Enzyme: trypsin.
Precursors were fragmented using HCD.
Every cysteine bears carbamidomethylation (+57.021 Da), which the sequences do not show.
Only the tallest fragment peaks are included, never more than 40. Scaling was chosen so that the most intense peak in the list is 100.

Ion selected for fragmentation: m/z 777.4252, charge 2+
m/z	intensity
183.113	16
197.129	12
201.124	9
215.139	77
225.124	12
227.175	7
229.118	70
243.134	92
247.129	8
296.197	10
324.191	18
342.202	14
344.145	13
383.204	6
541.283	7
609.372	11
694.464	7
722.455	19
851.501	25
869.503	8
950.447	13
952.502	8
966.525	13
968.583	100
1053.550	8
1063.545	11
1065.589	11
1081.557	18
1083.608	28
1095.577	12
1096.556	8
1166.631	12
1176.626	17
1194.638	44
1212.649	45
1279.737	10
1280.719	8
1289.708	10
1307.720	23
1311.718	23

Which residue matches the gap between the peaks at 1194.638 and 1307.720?
The two peaks differ by 113.082; this matches leucine or isoleucine (L/I), residue mass 113.084.

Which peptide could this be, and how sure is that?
{"ELVEDPERLLLEV": "very high"}

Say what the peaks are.
y8+ 968.58 | b2+ 243.13 | a2+ 215.14 | y2-H2O+ 229.12 | y10+ 1212.65 | b10+ 1194.64 | y9+ 1083.61 | y11+ 1311.72 | b11+ 1307.72 | internal PERLLL 722.46 | b3-H2O+ 324.19 | b9+ 1081.56 | b10-H2O+ 1176.63 | b3+ 342.20 | internal VED 344.15 | b2-H2O+ 225.12 | b9-H2O+ 1063.55 | internal PERLL 609.37 | y9-H2O+ 1065.59 | b11-H2O+ 1289.71 | y2+ 247.13 | b9++ 541.28 | internal LL 227.18 | internal PER 383.20